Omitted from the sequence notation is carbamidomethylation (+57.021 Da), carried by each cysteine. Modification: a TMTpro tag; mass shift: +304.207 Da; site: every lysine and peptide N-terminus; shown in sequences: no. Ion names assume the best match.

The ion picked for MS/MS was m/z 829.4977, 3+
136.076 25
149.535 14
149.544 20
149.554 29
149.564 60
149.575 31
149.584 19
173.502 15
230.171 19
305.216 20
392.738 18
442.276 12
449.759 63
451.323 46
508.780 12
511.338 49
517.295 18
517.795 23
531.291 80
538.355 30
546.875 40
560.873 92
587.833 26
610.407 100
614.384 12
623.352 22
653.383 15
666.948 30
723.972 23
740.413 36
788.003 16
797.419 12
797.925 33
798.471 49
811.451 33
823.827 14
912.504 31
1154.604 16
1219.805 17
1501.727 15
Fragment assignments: 305.22 is intact tag | 451.32 is y(1) | 511.34 is b(4)^2 | 538.36 is y(2) | 560.87 is b(5)^2 | 610.41 is b(6)^2 | 653.38 is y(3) | 666.95 is b(7)^2 | 723.97 is b(8)^2 | 740.41 is y(4) | 788.00 is b(9)^2 | 811.45 is y(5) | 823.83 is parent-NH3^3 | 912.50 is y(6) | 1154.60 is y(8) | 1219.81 is b(6)
Putative peptide: KVANVVINQTASDSK [99%]
Modifications: only the fixed ones
Chemical formula: C90[13C]21H191N23[15N]6O33
Precursor error: +1.1 ppm
Share of listed intensity explained: 46%
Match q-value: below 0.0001
Precursor neutral mass: 2485.471 Da
Order taken from the database: K1-N4

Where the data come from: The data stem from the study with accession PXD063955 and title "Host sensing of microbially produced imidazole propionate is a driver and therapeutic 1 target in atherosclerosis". The specimen is from Mus musculus. Digestion was done with trypsin. The mass spectrometer used was Orbitrap Fusion, with HCD as the fragmentation method.